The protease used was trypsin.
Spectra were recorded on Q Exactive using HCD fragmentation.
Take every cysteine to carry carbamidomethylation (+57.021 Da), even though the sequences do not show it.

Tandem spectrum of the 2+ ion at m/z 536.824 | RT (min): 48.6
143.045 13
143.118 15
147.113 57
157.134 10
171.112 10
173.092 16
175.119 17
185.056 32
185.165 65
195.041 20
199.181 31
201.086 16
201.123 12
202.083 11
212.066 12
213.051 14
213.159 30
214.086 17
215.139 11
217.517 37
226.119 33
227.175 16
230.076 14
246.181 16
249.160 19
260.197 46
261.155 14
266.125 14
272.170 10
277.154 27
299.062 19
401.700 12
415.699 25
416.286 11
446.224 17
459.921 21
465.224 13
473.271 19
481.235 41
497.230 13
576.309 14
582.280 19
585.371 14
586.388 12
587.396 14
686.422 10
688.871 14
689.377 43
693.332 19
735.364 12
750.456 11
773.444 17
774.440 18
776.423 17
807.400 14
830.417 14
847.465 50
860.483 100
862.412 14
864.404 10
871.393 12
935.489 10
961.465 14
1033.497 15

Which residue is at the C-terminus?
Arginine, written R.

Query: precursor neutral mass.
1071.633 Da, calculated as (m/z − 1.00728) × 2.

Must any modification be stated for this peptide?
The answer is no.

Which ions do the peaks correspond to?
860.483  y8
185.165  a2
213.159  b2
175.119  y1
773.444  y7
585.371  y5
686.422  y6
272.170  y2

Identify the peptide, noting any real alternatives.
VLSSTTVLPR
Posterior probability: 0.99
Likely interfering peptide: IPEFDPGATK, 2+, precursor 537.78. Ions: y1 147.113, y5 473.271, y7 735.364, y8 864.404, y9 961.465